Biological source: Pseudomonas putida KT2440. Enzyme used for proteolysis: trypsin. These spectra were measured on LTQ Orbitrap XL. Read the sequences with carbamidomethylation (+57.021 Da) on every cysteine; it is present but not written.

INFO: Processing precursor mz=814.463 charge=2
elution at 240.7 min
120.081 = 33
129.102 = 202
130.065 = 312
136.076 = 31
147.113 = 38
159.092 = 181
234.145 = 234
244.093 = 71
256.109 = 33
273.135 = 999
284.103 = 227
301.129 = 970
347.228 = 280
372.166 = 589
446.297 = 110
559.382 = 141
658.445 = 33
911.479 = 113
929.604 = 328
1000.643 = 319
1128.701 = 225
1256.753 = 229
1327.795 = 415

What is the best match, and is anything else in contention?
NWAQQASALVLVISK
Certainty: 99%

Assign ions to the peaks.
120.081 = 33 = unknown
129.102 = 202 = y1-H2O
130.065 = 312 = unknown
136.076 = 31 = unknown
147.113 = 38 = y1
159.092 = 181 = imm(W)
234.145 = 234 = y2
244.093 = 71 = unknown
256.109 = 33 = unknown
273.135 = 999 = a2
284.103 = 227 = b2-NH3
301.129 = 970 = b2
347.228 = 280 = y3
372.166 = 589 = b3
446.297 = 110 = y4
559.382 = 141 = y5
658.445 = 33 = y6
911.479 = 113 = unknown
929.604 = 328 = y9
1000.643 = 319 = y10
1128.701 = 225 = y11
1256.753 = 229 = y12
1327.795 = 415 = y13

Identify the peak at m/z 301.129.
m/z 301.129 is due to b2, that is, the first 2 residues (NW), charge 1+.